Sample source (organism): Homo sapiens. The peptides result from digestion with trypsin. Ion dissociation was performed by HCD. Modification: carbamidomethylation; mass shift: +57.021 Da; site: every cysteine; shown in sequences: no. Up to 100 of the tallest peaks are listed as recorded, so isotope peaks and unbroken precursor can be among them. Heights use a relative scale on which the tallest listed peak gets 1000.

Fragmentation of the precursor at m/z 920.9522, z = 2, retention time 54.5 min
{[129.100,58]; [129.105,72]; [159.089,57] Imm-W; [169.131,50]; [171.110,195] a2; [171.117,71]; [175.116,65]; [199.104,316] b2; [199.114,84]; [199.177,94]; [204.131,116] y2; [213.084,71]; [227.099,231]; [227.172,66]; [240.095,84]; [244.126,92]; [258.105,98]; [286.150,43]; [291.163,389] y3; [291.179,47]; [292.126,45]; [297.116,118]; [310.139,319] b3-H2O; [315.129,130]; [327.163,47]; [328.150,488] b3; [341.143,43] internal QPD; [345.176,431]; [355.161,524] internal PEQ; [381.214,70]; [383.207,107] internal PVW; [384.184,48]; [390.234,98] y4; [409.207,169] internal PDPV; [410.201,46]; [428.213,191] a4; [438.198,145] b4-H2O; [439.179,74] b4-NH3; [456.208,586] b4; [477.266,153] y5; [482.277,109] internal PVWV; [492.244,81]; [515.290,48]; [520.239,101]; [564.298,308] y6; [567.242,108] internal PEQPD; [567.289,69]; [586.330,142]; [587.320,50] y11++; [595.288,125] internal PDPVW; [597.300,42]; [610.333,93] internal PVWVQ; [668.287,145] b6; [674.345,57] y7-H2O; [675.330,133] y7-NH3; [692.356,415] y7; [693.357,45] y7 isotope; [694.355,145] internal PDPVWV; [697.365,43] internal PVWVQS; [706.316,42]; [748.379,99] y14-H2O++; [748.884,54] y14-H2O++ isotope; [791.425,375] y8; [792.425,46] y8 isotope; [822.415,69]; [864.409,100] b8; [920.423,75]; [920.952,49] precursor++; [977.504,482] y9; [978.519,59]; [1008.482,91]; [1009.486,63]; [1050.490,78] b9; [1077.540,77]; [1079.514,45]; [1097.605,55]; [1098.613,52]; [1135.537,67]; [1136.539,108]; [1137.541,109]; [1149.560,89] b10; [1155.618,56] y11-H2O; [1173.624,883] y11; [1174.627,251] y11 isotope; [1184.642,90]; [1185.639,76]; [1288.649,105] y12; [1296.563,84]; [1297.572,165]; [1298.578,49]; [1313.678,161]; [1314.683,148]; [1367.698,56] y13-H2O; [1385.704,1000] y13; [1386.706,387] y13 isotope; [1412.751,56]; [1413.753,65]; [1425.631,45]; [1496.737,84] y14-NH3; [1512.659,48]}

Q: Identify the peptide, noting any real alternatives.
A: TPEQPDPVWVQSSVSGK (good)

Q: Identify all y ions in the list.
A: y2, y3, y4, y5, y6, y7, y8, y9, y11, y12 and y13.

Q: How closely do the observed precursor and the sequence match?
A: -5.7 ppm, based on a calculated m/z of 920.9574.

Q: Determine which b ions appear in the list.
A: b2, b3, b4, b6, b8, b9 and b10.

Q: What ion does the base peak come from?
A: The peak at m/z 1385.704 is assigned to y13, which represents the last 13 residues (PDPVWVQSSVSGK), charge 1+.